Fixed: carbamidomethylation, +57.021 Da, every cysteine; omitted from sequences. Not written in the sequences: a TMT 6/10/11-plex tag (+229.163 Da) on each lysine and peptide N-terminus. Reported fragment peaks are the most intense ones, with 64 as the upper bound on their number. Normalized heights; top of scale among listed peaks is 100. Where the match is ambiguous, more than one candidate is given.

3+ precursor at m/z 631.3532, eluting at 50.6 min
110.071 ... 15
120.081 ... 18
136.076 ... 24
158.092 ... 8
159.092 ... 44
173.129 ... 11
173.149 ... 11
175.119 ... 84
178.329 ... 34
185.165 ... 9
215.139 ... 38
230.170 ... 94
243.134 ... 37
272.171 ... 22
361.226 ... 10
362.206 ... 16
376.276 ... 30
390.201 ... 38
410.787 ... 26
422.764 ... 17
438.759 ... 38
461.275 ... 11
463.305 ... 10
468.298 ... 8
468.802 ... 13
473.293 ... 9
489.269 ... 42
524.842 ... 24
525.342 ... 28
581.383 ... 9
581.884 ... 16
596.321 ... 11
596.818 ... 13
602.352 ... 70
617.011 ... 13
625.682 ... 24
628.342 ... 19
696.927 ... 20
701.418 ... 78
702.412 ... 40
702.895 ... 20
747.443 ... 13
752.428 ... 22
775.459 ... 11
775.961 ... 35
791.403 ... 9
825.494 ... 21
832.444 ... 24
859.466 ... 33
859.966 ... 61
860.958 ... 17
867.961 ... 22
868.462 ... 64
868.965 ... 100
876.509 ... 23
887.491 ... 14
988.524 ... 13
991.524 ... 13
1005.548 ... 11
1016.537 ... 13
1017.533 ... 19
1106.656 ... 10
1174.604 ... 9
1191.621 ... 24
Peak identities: 230.17 (whole tag), 175.12 (y(1)), 701.42 (b(4)), 602.35 (b(3)), 859.97 (b(11)++ M+1), 159.09 (imm(W)), 489.27 (b(2)), 438.76 (y(6)++), 390.20 (b(1)), 859.47 (b(11)++), 1191.62 (y(8)), 625.68 (precursor-NH3+++), 876.51 (y(6)), 362.21 (a(1)), 887.49 (b(5)), 1016.54 (b(6)), 596.82 (y(8)++ M+1), 988.52 (y(7)-NH3), 1005.55 (y(7)), 461.28 (a(2)), 596.32 (y(8)++), 1174.60 (b(8)), 158.09 (y(1)-NH3)
Top candidate: CVLVWEGTAKDR (confidence 0.99)
PTMs: only the fixed ones | Theoretical neutral mass: 1891.0391 Da | Error: -0.7 ppm | Matched intensity: 46% | Bond coverage: 8 of 11 | Protein's organism: Homo sapiens | Measured neutral mass: 1891.038 Da

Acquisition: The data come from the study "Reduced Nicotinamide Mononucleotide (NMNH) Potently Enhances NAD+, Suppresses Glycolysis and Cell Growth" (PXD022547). The sample material stems from Homo sapiens. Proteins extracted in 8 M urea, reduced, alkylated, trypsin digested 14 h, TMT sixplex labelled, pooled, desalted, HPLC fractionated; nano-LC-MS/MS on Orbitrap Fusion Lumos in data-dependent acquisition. Sample details: material: cultured cells. Digestion protease: trypsin. Acquisition: HCD on Orbitrap Fusion Lumos.